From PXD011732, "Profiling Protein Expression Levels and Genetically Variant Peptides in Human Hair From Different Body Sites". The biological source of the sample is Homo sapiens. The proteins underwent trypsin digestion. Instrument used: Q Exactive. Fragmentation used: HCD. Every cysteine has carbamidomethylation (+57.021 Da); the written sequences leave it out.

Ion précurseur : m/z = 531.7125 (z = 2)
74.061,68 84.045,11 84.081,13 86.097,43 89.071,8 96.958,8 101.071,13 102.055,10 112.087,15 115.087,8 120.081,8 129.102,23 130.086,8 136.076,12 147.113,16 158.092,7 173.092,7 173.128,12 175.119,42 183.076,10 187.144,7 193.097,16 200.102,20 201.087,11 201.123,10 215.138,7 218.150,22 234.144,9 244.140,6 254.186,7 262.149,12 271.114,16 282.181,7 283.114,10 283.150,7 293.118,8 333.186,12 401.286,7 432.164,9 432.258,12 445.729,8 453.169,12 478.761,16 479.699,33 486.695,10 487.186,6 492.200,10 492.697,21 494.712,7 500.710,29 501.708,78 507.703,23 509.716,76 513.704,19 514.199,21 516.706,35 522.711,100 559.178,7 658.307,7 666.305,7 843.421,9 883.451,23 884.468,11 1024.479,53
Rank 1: AQYDDVASR with a calcium ion in place of two protons (+37.947 Da) (unlocalised) [75%]
Marked peaks: [(84.045, "immonium Q-NH3"), (101.071, "immonium Q"), (112.087, "immonium R-NH3"), (136.076, "immonium Y"), (158.092, "y1-NH3"), (175.119, "y1"), (183.076, "b2-NH3"), (200.102, "b2"), (244.140, "y2-H2O"), (262.149, "y2"), (333.186, "y3"), (432.164, "y7++"), (432.258, "y4"), (487.186, "y8-H2O++"), (522.711, "prec-H2O++")]